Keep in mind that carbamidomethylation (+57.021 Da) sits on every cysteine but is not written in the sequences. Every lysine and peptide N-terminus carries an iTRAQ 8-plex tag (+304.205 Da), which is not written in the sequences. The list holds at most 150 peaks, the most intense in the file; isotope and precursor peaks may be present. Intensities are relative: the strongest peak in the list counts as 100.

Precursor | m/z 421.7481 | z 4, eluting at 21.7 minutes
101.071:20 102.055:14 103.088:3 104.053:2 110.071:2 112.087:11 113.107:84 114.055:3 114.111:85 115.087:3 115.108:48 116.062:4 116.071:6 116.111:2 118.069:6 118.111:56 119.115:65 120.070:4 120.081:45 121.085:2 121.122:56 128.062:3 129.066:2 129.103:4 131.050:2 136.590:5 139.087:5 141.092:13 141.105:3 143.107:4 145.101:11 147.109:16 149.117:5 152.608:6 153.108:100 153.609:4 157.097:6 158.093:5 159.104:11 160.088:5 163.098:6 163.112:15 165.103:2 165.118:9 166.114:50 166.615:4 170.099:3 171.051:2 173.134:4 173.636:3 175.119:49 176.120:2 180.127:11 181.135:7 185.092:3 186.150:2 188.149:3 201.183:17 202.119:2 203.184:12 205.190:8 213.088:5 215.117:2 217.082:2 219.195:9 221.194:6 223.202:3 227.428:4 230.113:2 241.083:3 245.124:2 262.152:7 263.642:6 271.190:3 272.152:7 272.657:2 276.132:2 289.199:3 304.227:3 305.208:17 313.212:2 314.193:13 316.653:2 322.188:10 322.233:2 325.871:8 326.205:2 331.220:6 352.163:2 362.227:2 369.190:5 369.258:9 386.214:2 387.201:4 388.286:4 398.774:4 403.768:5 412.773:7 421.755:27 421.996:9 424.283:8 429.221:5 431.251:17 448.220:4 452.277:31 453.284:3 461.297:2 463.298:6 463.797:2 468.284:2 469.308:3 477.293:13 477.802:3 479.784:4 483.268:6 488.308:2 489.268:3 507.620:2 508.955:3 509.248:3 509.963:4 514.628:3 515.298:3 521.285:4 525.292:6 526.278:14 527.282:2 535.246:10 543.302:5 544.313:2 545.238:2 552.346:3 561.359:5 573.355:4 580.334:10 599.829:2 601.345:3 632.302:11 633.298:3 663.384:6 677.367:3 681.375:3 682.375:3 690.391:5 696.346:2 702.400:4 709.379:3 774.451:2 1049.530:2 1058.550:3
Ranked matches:
1. FQEKPDRR | secure
Mods: only the fixed ones | Elemental formula: C60[13C]14H122N22[15N]2O20 | Monoisotopic mass: 1682.9678 Da | Precursor mass error: -2.6 ppm | Intensity explained: 50% | Bond coverage: 6 of 7 | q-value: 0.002
Peak assignments: {"101.071": "imm. Q", "102.055": "imm. E", "112.087": "imm. R-17", "113.107": "reporter ion", "114.111": "reporter ion", "115.108": "reporter ion", "116.111": "reporter ion", "118.111": "reporter ion", "119.115": "reporter ion", "121.122": "reporter ion", "158.093": "y1-17", "166.114": "y2^2", "166.615": "y2^2 M+1", "175.119": "y1", "215.117": "y3-17^2", "263.642": "y4-17^2", "272.152": "y4^2", "314.193": "y2-17", "325.871": "y5^3", "326.205": "y5^3 M+1", "331.220": "y2", "369.190": "internal PDR", "424.283": "a1", "429.221": "y3-17", "452.277": "b1", "453.284": "b1 M+1", "479.784": "y5-17^2", "488.308": "y5^2", "525.292": "y4-18", "526.278": "y4-17", "527.282": "y4-17 M+1", "543.302": "y4", "544.313": "y6-17^2", "552.346": "a2", "580.334": "b2", "681.375": "a3", "682.375": "a3 M+1", "709.379": "b3"}

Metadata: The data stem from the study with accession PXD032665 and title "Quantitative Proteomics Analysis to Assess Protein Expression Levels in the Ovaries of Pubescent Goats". Organism(s): Capra hircus. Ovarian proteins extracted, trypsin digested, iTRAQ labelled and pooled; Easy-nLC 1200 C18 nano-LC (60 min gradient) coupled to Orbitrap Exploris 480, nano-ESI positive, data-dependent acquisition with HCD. The sample: strain: Anhui white goat; material: ovary; itraq mix: prepubertal and pubertal ovaries. Enzyme: trypsin.